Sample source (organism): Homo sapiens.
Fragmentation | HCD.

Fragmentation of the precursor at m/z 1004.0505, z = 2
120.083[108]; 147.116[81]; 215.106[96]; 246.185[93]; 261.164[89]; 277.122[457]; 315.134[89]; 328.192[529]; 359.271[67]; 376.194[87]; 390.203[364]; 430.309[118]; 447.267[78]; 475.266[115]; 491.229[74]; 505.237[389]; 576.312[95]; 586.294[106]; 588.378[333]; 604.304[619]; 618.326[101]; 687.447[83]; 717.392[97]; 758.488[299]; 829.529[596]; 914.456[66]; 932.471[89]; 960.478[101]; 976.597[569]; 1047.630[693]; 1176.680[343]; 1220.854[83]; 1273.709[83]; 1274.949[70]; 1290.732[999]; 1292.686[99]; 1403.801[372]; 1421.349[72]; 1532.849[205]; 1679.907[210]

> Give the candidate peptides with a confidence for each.
  VDIFEINEAFAAVSAAIVK (confidence 99%)

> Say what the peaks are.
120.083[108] imm F; 147.116[81] y1; 215.106[96] b2; 246.185[93] y2; 261.164[89] int IF; 277.122[457] int FE; 315.134[89] int NEA; 328.192[529] b3; 359.271[67] y3; 376.194[87] int DIF; 390.203[364] ?; 430.309[118] y4; 447.267[78] a4; 475.266[115] b4; 491.229[74] ?; 505.237[389] int DIFE; 576.312[95] a5; 586.294[106] b5-H2O; 588.378[333] y6; 604.304[619] b5; 618.326[101] ?; 687.447[83] y7; 717.392[97] b6; 758.488[299] y8; 829.529[596] y9; 914.456[66] ?; 932.471[89] ?; 960.478[101] b8; 976.597[569] y10; 1047.630[693] y11; 1176.680[343] y12; 1220.854[83] ?; 1273.709[83] y13-NH3; 1274.949[70] ?; 1290.732[999] y13; 1292.686[99] ?; 1403.801[372] y14; 1421.349[72] ?; 1532.849[205] y15; 1679.907[210] y16

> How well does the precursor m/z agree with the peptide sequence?
Theoretical m/z = 1004.0435, thus error = +7.0 ppm.

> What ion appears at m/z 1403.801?
m/z 1403.801 is due to y14, that is, the last 14 residues (INEAFAAVSAAIVK), charge 1+.

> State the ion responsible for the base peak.
The peak at m/z 1290.732 is y13: the last 13 residues (NEAFAAVSAAIVK), charge 1+.

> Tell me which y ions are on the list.
y1, y2, y3, y4, y6, y7, y8, y9, y10, y11, y12, y13, y14, y15 and y16.